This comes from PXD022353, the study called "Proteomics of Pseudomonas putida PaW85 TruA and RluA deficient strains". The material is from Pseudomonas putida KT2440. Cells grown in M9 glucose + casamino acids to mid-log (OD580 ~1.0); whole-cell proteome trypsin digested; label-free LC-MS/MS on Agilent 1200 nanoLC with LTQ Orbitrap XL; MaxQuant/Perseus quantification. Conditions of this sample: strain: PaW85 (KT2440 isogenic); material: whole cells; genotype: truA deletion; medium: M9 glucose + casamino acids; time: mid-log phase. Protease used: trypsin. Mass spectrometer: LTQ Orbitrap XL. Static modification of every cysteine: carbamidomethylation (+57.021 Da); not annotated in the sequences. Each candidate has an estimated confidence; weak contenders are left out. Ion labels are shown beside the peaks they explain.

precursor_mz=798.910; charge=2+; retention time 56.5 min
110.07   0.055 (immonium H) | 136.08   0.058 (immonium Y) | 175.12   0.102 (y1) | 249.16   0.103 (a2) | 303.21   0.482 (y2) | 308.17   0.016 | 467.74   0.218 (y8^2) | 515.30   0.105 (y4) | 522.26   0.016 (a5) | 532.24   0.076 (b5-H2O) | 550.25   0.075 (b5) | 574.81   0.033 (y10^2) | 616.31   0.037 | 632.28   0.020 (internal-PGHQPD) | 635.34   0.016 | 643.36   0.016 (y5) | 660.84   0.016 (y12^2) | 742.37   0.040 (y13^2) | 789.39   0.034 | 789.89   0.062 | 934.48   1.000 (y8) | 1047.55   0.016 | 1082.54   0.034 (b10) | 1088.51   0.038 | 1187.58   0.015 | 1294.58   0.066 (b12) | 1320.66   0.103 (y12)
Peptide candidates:
1. IYGDTIPGHQPDKR | 99%
Modifications: none
Monoisotopic mass: 1595.8056 Da
Cleavages seen: 9 of 13